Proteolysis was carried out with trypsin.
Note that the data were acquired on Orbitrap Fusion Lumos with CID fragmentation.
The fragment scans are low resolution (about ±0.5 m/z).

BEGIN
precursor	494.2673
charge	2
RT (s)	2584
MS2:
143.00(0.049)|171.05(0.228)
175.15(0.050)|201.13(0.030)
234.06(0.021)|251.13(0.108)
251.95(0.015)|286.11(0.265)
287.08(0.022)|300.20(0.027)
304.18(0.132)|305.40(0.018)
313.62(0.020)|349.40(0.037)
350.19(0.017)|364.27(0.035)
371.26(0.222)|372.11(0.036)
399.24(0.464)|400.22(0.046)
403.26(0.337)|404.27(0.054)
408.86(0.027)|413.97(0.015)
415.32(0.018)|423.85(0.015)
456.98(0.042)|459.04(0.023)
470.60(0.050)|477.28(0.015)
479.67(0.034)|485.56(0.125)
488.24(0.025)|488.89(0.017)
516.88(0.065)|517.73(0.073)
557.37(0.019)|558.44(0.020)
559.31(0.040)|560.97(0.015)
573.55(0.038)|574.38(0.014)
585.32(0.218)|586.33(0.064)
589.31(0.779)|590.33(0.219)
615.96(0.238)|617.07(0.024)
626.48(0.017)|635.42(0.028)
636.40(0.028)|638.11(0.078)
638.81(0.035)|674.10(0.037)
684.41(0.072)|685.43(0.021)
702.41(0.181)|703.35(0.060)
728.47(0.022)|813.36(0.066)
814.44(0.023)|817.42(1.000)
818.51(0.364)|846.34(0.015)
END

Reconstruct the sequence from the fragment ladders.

For precursor m/z 494.2673 and charge 2+: neutral mass 986.520 Da.

y ions: C-terminus first, starting mass water plus a proton (19.018):
y1 175.15: +156.13 = R
y2 304.18: +129.03 = E
y3 403.26: +99.08 = V
y4 589.31: +186.05 = W
y5 702.41: +113.10 = L/I
y6 817.42: +115.01 = D
Final y -> MH+: 170.11 = possibly A + V, or G + L/I

b-ion ladder, read starting at the N-terminus, from a single proton (1.007):
b2 171.05: +170.04 = possibly A + V, or G + L/I
b3 286.11: +115.06 = D
b4 399.24: +113.13 = L/I
b5 585.32: +186.08 = W
b7 813.36: +228.04 = possibly D + L/I, or E + V, or M + P, or N + N
(MH+ - H2O) less the final b ion: 156.16 = R

What the steps support is [170.04 Da]DLWVER; they leave the rest open. L = Leu or Ile.

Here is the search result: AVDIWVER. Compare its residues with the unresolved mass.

- AV: calculated 170.106, observed 170.04
Whole peptide: calculated 986.519 Da, measured 986.520.

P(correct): 99%
Fragment ions:
ion	m/z
y(1)	175.15
y(2)	304.18
y(3)	403.26
y(4)	589.31
y(5)	702.41
y(6)	817.42
b(2)	171.05
b(3)	286.11
b(4)	399.24
b(5)	585.32
b(7)	813.36
a(4)	371.26
precursor-H2O++	485.56
b(4) 13C	400.22
y(3) 13C	404.27
b(5) 13C	586.33
y(4) 13C	590.33
y(5) 13C	703.35
b(7) 13C	814.44
y(6) 13C	818.51